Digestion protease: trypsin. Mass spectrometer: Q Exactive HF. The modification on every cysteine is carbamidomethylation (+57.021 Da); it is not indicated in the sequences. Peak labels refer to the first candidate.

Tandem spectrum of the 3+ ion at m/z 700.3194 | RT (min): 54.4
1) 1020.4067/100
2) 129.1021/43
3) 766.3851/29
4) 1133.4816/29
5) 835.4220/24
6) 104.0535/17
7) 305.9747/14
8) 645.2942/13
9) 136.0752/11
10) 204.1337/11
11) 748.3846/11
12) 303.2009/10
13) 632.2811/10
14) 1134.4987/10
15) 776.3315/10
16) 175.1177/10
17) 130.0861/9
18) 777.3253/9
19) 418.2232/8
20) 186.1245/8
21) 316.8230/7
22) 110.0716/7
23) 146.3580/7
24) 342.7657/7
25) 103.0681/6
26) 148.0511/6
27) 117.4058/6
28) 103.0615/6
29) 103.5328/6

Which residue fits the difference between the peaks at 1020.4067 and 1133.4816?
The residue matching the gap of 113.0749 is leucine or isoleucine (L/I), residue mass 113.0841.

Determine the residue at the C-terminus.
Residue: lysine (K).

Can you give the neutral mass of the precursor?
2097.936 Da, from (m/z − 1.00728) × 3.

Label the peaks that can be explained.
104.0535: Imm-M; 129.1021: y1-H2O; 130.0861: y1-NH3; 186.1245: y2-H2O; 204.1337: y2; 303.2009: y3; 418.2232: y4; 645.2942: b5; 748.3846: y7; 776.3315: b6; 835.4220: y8; 1020.4067: b8; 1133.4816: b9

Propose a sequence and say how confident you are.
[-17.0265]-QFRTEMEDLMSSKDDVGK (confidence 99%)

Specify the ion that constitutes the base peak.
That's b8 at m/z 1020.4067, in other words the first 8 residues (QFRTEMED), charge 1+.

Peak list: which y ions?
y2, y3, y4, y7 and y8.

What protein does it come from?
Myosin-9 (MYH9, P35579), residues 1501 to 1518.